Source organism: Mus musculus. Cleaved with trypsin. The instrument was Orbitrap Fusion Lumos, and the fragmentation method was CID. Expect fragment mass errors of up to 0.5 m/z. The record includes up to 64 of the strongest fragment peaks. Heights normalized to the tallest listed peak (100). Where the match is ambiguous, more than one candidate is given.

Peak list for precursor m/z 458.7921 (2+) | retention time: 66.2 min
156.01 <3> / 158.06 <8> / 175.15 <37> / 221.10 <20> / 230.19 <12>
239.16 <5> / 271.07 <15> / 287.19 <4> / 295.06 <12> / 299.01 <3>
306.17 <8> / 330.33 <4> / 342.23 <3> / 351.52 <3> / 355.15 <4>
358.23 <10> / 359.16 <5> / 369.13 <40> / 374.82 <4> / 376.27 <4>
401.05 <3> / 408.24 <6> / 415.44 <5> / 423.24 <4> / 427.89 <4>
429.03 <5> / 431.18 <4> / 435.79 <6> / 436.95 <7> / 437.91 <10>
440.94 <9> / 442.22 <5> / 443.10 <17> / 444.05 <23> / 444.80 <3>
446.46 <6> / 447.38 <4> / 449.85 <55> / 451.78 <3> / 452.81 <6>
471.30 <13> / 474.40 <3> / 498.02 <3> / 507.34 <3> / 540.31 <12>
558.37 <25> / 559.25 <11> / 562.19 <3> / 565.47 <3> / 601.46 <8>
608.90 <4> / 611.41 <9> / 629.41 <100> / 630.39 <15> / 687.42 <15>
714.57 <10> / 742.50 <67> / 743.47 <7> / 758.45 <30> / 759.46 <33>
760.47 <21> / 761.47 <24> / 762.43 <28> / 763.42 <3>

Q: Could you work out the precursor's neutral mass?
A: 915.570 Da, i.e. (m/z − 1.00728) × 2.

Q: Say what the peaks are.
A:
175.15 → y1
630.39 → y6
287.19 → b1
358.23 → b2
471.30 → b3
558.37 → b4
629.41 → b5
742.50 → b6
158.06 → y1-17
342.23 → y3-17
540.31 → b4-18
611.41 → b5-18
330.33 → a2
449.85 → p-18^2
559.25 → b4 13C
743.47 → b6 13C

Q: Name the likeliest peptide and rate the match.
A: (tmt)-GALSALR, probability 99%

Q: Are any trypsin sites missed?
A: None were missed.

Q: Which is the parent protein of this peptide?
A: Hepatocyte growth factor-regulated tyrosine kinase substrate (Hgs, Q99LI8), residues 480 to 486.

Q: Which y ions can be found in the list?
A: y1 and y6.

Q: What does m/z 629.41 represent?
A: Assignment for m/z 629.41: b5, i.e. the first 5 residues (GALSA), charge 1+.